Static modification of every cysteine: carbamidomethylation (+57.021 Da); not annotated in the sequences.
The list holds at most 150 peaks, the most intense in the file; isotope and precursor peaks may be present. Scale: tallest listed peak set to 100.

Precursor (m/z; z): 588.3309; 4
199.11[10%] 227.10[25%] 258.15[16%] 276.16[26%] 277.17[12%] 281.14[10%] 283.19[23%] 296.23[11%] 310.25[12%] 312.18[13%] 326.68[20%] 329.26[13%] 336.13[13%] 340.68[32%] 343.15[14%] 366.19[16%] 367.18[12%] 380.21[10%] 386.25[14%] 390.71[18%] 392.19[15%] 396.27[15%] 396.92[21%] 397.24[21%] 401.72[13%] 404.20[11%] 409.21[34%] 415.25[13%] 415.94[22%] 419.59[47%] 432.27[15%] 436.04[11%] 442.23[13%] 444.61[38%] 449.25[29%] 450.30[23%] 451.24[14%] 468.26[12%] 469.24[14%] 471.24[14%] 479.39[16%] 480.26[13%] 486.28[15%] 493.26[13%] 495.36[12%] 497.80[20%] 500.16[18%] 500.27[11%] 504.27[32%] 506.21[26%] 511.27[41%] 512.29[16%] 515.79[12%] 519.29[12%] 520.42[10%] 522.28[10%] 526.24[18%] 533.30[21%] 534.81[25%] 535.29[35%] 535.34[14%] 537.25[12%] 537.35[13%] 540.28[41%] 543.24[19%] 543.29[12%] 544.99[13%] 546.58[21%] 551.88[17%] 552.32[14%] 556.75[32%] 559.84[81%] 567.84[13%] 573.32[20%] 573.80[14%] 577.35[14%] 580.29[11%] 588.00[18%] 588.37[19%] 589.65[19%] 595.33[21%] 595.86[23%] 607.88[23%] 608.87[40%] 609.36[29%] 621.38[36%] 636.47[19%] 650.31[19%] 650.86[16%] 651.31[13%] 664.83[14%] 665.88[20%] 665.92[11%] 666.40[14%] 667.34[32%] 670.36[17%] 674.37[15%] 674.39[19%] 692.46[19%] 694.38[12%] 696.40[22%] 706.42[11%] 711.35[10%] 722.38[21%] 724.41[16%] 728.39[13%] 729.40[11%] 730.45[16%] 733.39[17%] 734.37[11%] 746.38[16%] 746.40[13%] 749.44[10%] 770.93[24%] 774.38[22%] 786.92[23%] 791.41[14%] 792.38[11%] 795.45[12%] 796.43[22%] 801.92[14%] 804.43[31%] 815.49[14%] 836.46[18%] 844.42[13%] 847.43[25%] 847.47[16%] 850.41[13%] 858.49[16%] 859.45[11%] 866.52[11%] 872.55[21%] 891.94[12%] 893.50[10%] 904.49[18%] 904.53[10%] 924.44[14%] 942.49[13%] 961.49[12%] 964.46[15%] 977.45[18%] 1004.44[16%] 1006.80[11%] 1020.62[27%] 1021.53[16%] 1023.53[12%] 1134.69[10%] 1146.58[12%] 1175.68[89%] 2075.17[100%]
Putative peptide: no peptide assigned
Neutral mass: 2349.294 Da

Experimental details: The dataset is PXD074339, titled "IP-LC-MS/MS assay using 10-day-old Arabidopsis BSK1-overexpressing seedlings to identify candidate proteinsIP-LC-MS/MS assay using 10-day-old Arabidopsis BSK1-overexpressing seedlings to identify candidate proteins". The specimen is from Arabidopsis thaliana. The sample: material: seedlings; time: 10 days; extract: anti-GFP immunoprecipitation. enzyme=trypsin. Measured on timsTOF Pro (CID).